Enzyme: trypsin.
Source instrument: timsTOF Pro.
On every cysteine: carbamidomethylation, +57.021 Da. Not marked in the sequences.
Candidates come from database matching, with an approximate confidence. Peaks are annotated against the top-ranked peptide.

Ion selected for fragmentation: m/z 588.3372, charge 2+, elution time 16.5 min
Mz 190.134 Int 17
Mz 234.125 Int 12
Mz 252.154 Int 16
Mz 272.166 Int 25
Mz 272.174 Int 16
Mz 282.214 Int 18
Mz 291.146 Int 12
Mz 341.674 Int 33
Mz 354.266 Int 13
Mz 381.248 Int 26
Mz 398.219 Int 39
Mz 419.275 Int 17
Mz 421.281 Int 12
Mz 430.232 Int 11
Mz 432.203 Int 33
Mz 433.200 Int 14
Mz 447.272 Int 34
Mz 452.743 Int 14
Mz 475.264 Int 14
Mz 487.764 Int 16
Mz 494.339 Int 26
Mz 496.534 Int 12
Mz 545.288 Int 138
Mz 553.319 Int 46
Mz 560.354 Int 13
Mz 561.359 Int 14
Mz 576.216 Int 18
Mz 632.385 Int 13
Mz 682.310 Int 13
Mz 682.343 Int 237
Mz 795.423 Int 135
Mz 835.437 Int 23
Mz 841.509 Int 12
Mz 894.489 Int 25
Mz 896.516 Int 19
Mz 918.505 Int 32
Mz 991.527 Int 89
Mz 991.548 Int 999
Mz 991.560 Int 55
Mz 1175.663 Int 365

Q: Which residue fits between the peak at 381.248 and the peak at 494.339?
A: Delta = 113.091; match: leucine or isoleucine (L/I) (residue mass 113.084).

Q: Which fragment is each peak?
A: 272.174: y2, 432.203: y3, 545.288: y4, 682.343: y5, 341.674: y5++, 795.423: y6, 398.219: y6++, 894.489: y7, 991.548: y8, 381.248: b4, 494.339: b5, 487.764: y8-NH3++, 1175.663: precursor, 447.272: int. PVIH, 560.354: int. PVIHI

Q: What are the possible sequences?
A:
#1 ALPVIHICPR - 99%

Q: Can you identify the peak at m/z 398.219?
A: That's y6++ at m/z 398.219, in other words the last 6 residues (IHICPR), charge 2+.